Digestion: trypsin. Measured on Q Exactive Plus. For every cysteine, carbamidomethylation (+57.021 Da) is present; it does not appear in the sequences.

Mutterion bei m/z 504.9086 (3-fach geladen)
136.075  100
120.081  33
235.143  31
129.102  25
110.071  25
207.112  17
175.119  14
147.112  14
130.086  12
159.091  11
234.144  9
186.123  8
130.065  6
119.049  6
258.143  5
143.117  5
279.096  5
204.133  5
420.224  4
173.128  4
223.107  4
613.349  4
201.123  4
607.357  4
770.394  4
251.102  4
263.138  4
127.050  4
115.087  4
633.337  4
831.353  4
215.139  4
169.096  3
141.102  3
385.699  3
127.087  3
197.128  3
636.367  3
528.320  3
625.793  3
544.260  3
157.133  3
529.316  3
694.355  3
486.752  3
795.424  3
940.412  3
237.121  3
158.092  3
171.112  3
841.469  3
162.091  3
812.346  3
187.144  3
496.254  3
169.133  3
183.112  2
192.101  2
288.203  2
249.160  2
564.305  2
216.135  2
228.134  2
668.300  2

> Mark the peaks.
147.112 = y1 +K, 234.144 = y2 +S, 420.224 = y3 +W, 633.337 = y5 +NV, 770.394 = y6 +H, 385.699 = y6^2, 486.752 = y8^2 +TT, 544.260 = y9^2 +D, 625.793 = y10^2 +Y, 263.138 = b2 +YV, 129.102 = y1-H2O, 130.086 = y1-NH3, 216.135 = y2-H2O, 235.143 = a2, 251.102 = internal YD-CO, 279.096 = internal YD, 110.071 = imm. H, 136.075 = imm. Y, 159.091 = imm. W

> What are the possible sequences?
YVYDTTHNVWSK
Chance of being right: 99%

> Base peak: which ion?
The peak at m/z 136.075 is the ion imm. Y, which here means the immonium ion of tyrosine.